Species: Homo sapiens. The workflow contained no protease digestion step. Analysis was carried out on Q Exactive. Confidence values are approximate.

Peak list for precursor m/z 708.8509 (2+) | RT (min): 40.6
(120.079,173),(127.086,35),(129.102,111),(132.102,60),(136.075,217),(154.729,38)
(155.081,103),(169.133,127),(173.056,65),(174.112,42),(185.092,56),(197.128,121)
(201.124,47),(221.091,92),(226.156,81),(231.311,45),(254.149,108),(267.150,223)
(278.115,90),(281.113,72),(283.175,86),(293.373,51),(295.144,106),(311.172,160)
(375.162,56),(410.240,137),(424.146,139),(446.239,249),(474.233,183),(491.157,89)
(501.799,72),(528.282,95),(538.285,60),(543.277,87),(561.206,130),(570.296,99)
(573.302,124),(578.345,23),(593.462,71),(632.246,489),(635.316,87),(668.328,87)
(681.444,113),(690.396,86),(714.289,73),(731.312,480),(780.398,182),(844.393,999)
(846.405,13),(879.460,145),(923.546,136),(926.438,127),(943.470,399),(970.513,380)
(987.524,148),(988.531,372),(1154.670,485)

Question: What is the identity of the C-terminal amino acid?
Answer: Asparagine (N).

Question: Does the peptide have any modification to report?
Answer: Yes, this peptide carries oxidation on M12.

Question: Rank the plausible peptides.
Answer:
#1 YGGPVVLVAHSM[+15.9949]GN	99%

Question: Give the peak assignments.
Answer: y_4 424.146, y_5 561.206, y_6 632.246, y_7 731.312, y_8 844.393, y_9 943.470, y_11++ 570.296, b_2 221.091, b_3 278.115, b_4 375.162, b_5 474.233, b_6 573.302, y_2-NH3 173.056, y_7-NH3 714.289, y_8-CH4SO 780.398, y_9-CH4SO 879.460, y_9-NH3 926.438, a_5 446.239, int(GP-CO) 127.086, int(GP) 155.081, int(PV-CO) 169.133, int(PV) 197.128, int(GPV) 254.149, int(GGPV) 311.172, imm(Y) 136.075

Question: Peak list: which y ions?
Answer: y4, y5, y6, y7, y8, y9 and y11.

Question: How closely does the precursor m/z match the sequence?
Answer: Theory gives m/z 708.8506; the error is then +0.4 ppm.